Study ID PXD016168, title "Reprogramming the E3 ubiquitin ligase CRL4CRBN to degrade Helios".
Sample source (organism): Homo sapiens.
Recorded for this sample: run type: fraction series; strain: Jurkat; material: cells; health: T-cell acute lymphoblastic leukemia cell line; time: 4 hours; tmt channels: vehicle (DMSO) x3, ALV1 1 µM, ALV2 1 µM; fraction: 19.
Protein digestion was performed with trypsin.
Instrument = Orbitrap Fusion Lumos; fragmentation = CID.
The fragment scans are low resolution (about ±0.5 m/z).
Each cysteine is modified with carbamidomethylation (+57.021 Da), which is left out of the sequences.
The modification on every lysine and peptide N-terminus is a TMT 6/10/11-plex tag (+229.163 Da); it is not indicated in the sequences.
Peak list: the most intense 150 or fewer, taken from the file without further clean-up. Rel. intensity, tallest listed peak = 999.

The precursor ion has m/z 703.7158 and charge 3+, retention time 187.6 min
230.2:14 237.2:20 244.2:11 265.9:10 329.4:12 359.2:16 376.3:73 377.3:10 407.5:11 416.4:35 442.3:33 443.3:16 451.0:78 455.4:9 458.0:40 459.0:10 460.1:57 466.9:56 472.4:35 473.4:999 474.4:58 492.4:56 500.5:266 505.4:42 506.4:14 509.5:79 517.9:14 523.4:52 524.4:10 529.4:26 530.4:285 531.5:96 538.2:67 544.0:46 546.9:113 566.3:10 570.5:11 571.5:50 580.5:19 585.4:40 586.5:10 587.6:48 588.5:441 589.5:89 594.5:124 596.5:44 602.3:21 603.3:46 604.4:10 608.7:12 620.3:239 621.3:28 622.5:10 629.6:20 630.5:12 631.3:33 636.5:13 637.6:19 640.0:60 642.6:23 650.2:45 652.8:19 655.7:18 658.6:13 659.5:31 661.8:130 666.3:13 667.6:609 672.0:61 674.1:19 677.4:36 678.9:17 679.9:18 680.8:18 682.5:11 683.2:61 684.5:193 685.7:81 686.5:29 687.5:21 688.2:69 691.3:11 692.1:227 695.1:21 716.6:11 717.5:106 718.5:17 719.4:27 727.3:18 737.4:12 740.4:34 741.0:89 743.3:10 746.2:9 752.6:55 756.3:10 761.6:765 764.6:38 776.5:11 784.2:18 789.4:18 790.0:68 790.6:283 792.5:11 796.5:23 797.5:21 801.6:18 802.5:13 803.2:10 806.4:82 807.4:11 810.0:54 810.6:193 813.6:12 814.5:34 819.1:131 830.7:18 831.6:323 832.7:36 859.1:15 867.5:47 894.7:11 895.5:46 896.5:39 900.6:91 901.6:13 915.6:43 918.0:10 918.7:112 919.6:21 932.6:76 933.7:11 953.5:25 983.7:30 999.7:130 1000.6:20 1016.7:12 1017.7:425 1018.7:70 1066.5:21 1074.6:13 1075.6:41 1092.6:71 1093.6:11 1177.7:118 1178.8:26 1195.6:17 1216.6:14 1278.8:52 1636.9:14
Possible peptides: {"VIELFSVCTNEDPK": "near certain"}
Elemental formula: C88[13C]8H155N19[15N]2O29S; Monoisotopic mass: 2108.1229 Da; Explained intensity: 52%; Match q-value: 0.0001; From protein: Lymphokine-activated killer T-cell-originated protein kinase (PBK, Q96KB5); Species: Homo sapiens; Neutral mass: 2108.126 Da
Peak annotations: y2 473.4, b11(2+) 761.6, y3 588.5, b7 1017.7, b5 831.6, b7-H2O(2+) 500.5, b4 684.5, b12(2+) 819.1, b7-H2O 999.7, b8 1177.7, y7(2+) 546.9, b6 918.7, y4 717.5, b6-H2O 900.6, b4 isotope 685.7, b7(2+) 509.5, y6 932.6, y1 376.3, y7 1092.6, b7 isotope 1018.7, y2 isotope 474.4, y6(2+) 466.9, b12-H2O(2+) 810.0, b13(2+) 867.5, y8(2+) 596.5, y6-NH3 915.6, y7-NH3 1075.6, b5 isotope 832.7, y5-NH3 814.5, b2 442.3, b8 isotope 1178.8, b6 isotope 919.6, y2(2+) 237.2, b7-H2O isotope 1000.6, y4 isotope 718.5, b6-H2O isotope 901.6, y6 isotope 933.7, y7 isotope 1093.6, y1 isotope 377.3